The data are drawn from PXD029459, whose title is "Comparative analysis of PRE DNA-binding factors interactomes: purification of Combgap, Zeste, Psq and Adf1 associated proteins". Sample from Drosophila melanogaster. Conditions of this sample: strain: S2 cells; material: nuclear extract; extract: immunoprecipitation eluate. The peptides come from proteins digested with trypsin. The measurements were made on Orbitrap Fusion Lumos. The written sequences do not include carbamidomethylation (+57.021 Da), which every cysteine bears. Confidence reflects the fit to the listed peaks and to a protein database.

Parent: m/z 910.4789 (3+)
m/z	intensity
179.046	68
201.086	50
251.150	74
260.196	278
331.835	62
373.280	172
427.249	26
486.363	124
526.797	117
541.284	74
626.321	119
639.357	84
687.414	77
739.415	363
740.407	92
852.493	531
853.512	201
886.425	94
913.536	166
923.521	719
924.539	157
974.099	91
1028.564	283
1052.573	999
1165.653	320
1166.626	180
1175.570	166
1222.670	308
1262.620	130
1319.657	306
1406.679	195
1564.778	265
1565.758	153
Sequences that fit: {"HLLDFLLAELGTSGSM[+15.9949]DGNQQLIIK": "99%"}
Formula: C120H197N31O39S
Cleavages seen: 16 of 24
Protein: Eukaryotic translation initiation factor 2 subunit 2 (eIF2beta, P41375)
Residues: 214-238
Protein's organism: Drosophila melanogaster
Precursor neutral mass: 2728.415 Da
Order taken from the database: H1-L2, L3-F5, S15-M16, G18-Q21, I24-K25
Fragment annotation:
179.046	68	unknown
201.086	50	internal AE
251.150	74	b2
260.196	278	y2
331.835	62	unknown
373.280	172	y3
427.249	26	unknown
486.363	124	y4
526.797	117	b9²⁺
541.284	74	unknown
626.321	119	b5
639.357	84	unknown
687.414	77	unknown
739.415	363	b6
740.407	92	unknown
852.493	531	b7
853.512	201	unknown
886.425	94	unknown
913.536	166	y8
923.521	719	b8
924.539	157	unknown
974.099	91	unknown
1028.564	283	y9
1052.573	999	b9
1165.653	320	b10
1166.626	180	unknown
1175.570	166	unknown
1222.670	308	b11
1262.620	130	y11
1319.657	306	y12
1406.679	195	y13
1564.778	265	y15
1565.758	153	unknown